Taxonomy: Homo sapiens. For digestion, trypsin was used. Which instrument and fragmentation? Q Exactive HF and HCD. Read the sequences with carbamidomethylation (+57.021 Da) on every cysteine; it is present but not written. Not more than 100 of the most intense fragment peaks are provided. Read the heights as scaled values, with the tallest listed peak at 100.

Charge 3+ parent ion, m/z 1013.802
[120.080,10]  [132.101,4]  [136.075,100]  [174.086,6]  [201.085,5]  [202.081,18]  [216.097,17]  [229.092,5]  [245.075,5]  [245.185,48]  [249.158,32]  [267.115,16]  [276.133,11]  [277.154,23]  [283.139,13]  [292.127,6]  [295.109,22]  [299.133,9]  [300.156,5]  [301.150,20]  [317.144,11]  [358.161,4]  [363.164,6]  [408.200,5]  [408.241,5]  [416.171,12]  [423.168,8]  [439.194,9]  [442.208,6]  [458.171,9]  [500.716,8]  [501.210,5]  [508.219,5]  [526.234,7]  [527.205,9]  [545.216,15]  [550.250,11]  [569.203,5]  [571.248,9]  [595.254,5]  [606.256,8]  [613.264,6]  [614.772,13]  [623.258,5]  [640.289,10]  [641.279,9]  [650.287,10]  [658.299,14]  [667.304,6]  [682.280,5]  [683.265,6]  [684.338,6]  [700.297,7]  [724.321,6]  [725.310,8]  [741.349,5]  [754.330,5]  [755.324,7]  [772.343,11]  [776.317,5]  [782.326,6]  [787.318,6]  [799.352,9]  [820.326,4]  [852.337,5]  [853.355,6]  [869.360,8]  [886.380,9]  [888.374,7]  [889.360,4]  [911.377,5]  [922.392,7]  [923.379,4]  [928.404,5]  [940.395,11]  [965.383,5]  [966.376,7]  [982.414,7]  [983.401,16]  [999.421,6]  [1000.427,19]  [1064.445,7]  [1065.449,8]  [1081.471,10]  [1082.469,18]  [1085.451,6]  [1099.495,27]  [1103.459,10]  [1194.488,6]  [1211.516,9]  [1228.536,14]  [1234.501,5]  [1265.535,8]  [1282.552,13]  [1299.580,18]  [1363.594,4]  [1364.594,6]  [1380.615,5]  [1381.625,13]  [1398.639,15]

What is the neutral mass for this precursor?
Neutral mass = 3 × (m/z − 1.00728) = 3038.384 Da.

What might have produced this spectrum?
NSVDELNNNVEAVSQTSSSSFQYMYLL
How sure: secure

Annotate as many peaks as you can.
120.080 (F immonium) | 132.101 (y1) | 136.075 (Y immonium) | 174.086 (a2) | 201.085 (internal EA) | 202.081 (b2) | 216.097 (internal SQ) | 229.092 (internal NN) | 245.075 (internal DE) | 245.185 (y2) | 249.158 (internal YL-CO) | 267.115 (internal YM-CO) | 276.133 (internal FQ) | 277.154 (internal YL) | 283.139 (b3-H2O) | 292.127 (internal QY) | 295.109 (internal YM) | 299.133 (internal SQT-H2O) | 300.156 (internal VEA) | 301.150 (b3) | 317.144 (internal SQT) | 358.161 (internal DEL) | 363.164 (internal SFQ) | 416.171 (b4) | 423.168 (internal QYM) | 439.194 (internal FQY) | 458.171 (internal YMY) | 527.205 (b5-H2O) | 545.216 (b5) | 640.289 (b6-H2O) | 641.279 (b6-NH3) | 658.299 (b6) | 754.330 (b7-H2O) | 772.343 (b7) | 869.360 (b8-NH3) | 886.380 (b8) | 982.414 (b9-H2O) | 983.401 (b9-NH3) | 1000.427 (b9) | 1082.469 (b10-NH3) | 1099.495 (b10) | 1211.516 (b11-NH3) | 1228.536 (b11) | 1282.552 (b12-NH3) | 1299.580 (b12) | 1381.625 (b13-NH3) | 1398.639 (b13)